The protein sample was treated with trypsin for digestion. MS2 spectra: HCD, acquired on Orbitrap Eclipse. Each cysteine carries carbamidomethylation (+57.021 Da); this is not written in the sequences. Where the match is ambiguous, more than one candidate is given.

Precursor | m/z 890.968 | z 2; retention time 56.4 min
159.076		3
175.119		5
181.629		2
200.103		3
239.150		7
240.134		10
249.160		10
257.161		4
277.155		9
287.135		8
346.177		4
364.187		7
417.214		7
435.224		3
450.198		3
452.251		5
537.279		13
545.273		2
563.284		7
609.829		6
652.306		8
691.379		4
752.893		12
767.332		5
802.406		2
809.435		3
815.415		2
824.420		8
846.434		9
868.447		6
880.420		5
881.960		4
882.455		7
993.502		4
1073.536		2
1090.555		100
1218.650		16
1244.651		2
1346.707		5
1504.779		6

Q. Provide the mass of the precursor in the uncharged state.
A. The m/z less the proton mass (1.00728), all multiplied by 2, is 1779.921 Da.

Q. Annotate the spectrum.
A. [(175.119, "y1"), (537.279, "y4"), (652.306, "y5"), (767.332, "y6"), (880.420, "y7"), (993.502, "y8"), (1090.555, "y9"), (1218.650, "y10"), (609.829, "y10²⁺"), (1346.707, "y11"), (1504.779, "y13"), (752.893, "y13²⁺"), (809.435, "y14²⁺"), (277.155, "b2"), (364.187, "b3"), (435.224, "b4"), (563.284, "b5"), (691.379, "b6"), (1244.651, "b11"), (1073.536, "y9-NH3"), (346.177, "b3-H2O"), (417.214, "b4-H2O"), (545.273, "b5-H2O"), (249.160, "a2"), (881.960, "parent-H2O²⁺"), (882.455, "parent-NH3²⁺"), (159.076, "int. SA"), (200.103, "int. AQ"), (257.161, "int. QK"), (287.135, "int. SAQ")]

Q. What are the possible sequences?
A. YLSAQKPLLDDSQFR [99%]